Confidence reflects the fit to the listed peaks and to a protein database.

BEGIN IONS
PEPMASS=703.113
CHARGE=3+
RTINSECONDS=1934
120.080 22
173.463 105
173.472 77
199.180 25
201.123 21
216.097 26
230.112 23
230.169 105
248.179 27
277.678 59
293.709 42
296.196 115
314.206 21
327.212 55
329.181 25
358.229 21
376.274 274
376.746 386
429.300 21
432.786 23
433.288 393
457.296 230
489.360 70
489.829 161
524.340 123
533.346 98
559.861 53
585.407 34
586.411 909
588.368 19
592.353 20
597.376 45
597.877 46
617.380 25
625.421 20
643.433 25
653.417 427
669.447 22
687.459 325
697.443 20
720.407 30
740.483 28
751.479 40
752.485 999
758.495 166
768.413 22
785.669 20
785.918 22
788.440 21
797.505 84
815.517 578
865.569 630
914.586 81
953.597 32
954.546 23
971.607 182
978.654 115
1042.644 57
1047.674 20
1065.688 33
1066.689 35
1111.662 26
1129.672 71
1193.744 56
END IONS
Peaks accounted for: y1 376.27 | y2 489.36 | y3 586.41 | y3^2 293.71 | y4 687.46 | y5 758.50 | y6 815.52 | y7 914.59 | y8 971.61 | y9 1042.64 | y10 1129.67 | b2 358.23 | b3 457.30 | b5 653.42 | b6 752.49 | b7 865.57 | b8 978.65 | b9 1065.69 | b11 1193.74 | y4-18 669.45 | y5-18 740.48 | y6-18 797.51 | y8-18 953.60 | y10-18 1111.66 | b9-18 1047.67 | a3 429.30 | a5 625.42 | precursor-17^3 697.44 | internal-IS 201.12 | internal-SAG 216.10 | internal-GAT 230.11 | internal-VPV 296.20 | internal-LIS 314.21 | internal-ISAG 329.18 | intact tag 230.17 | b9 iso1 1066.69
Possible identities:
1. [+229.1629]-AGVPVVLISAGVGATPLK[+229.1629] [99%]
Calculated mass: 2106.3182 Da; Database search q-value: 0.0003; Order not fixed by the main ion series: A1-G2, P4-V5

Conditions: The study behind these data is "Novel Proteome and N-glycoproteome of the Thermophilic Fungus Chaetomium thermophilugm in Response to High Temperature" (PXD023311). Source organism: Thermochaetoides thermophila. Recorded for this sample: strain: CGMCC 3.17990; material: mycelium; medium: CCM medium; time: 3 days growth; temperature: 30, 50 and 55 °C mixed in one TMT set; fraction: 17. Digestion enzyme: trypsin. Fragmentation by HCD; spectra measured on Q Exactive Plus.